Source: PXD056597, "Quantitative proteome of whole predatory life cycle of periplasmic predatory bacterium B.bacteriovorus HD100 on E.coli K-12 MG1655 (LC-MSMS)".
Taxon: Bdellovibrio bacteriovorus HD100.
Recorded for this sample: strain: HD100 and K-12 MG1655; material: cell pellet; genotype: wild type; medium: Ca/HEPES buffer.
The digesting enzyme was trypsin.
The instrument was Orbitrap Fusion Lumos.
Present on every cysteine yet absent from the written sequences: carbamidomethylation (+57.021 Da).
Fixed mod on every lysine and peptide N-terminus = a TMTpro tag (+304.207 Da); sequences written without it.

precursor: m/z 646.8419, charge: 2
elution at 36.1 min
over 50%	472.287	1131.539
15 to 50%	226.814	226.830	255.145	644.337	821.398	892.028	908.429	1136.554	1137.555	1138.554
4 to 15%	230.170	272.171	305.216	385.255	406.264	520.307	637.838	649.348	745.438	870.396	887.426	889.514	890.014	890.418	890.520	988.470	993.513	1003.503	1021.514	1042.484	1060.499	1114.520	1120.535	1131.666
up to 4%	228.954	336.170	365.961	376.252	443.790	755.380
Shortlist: {"TNEGDSLPR": 0.99}
Mods: only the fixed ones; Theoretical neutral mass: 1291.6693 Da; Bonds covered: 6 of 8; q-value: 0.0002; Protein match: Putative phosphodiesterase (glpQ, Q6MN75); Neutral mass: 1291.669 Da; Order not fixed by the main ion series: G4-D5, P8-R9
Assignments: 255.145 = y(2)-NH3, 272.171 = y(2), 305.216 = intact tag, 385.255 = y(3), 406.264 = b(1), 472.287 = y(4), 520.307 = b(2), 637.838 = p-H2O++, 644.337 = y(6), 649.348 = b(3), 821.398 = b(5), 870.396 = y(8)-NH3, 887.426 = y(8), 890.418 = b(6)-H2O, 908.429 = b(6), 993.513 = a(7), 1003.503 = b(7)-H2O, 1021.514 = b(7)